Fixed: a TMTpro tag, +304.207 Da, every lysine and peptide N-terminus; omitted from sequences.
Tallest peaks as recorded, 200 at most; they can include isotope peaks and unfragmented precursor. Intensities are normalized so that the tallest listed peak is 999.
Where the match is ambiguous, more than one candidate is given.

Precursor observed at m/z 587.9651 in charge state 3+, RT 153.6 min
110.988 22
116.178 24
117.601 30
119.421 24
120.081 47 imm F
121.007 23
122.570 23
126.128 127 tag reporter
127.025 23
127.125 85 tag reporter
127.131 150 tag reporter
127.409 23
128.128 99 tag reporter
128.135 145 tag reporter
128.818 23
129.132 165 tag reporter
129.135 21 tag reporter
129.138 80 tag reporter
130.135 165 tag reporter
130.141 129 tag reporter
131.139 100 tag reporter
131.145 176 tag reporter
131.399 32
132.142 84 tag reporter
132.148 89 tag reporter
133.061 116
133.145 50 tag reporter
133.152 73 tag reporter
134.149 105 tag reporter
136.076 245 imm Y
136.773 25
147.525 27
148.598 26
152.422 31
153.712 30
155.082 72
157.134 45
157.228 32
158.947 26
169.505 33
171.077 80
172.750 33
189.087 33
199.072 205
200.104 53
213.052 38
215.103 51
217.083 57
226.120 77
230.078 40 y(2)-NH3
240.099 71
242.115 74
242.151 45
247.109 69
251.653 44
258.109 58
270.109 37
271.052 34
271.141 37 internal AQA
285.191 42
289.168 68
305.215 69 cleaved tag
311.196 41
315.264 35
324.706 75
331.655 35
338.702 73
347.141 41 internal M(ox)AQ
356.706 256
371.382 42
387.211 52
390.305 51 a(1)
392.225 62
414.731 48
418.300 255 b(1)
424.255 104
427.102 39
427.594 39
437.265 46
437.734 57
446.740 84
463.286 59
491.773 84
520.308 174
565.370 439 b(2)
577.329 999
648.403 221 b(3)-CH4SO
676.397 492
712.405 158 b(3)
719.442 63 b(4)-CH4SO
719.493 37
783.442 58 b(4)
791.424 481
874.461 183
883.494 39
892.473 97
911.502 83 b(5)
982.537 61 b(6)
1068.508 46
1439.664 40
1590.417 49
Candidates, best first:
1. LFM(ox)AQALQEYNN | near certain
Modified residues: oxidation on M3
Formula: C72[13C]7H121N17[15N]2O24S
Calculated mass: 1760.8728 Da
Precursor mass error: +0.4 ppm
Intensity explained: 39%
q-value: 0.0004

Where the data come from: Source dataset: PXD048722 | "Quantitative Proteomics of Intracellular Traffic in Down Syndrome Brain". The biological source of the sample is Mus musculus. Sample conditions: strain: Ts65Dn x B6C3F1 offspring; material: cerebral cortex synaptic fraction; extract: Triton-insoluble synaptic fraction. The enzyme used for digestion was trypsin. Measurements were performed with Orbitrap Fusion as the instrument.